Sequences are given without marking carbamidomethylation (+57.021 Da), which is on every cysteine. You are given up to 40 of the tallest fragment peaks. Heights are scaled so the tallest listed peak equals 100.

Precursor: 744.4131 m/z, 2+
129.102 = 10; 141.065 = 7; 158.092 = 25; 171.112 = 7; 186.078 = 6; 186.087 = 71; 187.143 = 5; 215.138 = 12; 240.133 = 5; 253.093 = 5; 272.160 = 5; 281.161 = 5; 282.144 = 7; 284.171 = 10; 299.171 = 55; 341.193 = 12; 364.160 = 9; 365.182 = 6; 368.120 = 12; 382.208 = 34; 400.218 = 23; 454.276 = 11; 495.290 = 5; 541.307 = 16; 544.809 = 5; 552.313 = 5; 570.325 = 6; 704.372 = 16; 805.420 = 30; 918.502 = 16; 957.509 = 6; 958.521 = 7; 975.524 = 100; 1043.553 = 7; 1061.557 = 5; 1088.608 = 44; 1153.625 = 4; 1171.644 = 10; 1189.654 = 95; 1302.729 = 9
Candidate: NAITLGLTYSLGHK
How sure: 99%
Elemental formula: C67H110N18O20; Cleavages seen: 11 of 13; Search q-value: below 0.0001; Observed mass: 1486.812 Da; Order not shown by the fragments: N1-A2, H13-K14
Fragment assignments: {"y1-H2O": 129.102, "a2": 158.092, "int(LG)": 171.112, "b2": 186.087, "int(IT-CO)": 187.143, "int(IT)": 215.138, "int(TLG)": 272.160, "b3-H2O": 281.161, "b3-NH3": 282.144, "y2": 284.171, "b3": 299.171, "y3": 341.193, "b4-H2O": 382.208, "b4": 400.218, "y4": 454.276, "b5-H2O": 495.290, "y5": 541.307, "y10 2+": 544.809, "b6-H2O": 552.313, "b6": 570.325, "y6": 704.372, "y7": 805.420, "y8": 918.502, "y9-H2O": 957.509, "y9-H2O isotope": 958.521, "y9": 975.524, "y10": 1088.608, "y11-H2O": 1171.644, "y11": 1189.654, "y12": 1302.729}

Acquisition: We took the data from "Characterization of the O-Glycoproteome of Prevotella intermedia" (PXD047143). Origin (species): Prevotella intermedia ATCC 25611 = DSM 20706. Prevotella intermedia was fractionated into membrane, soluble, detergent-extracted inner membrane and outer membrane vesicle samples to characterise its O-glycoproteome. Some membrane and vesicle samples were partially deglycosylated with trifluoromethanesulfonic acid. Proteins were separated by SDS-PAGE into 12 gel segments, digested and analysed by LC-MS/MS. Sample conditions: strain: ATCC 25611. Protease for the digest: trypsin. The instrument was Orbitrap Fusion Lumos.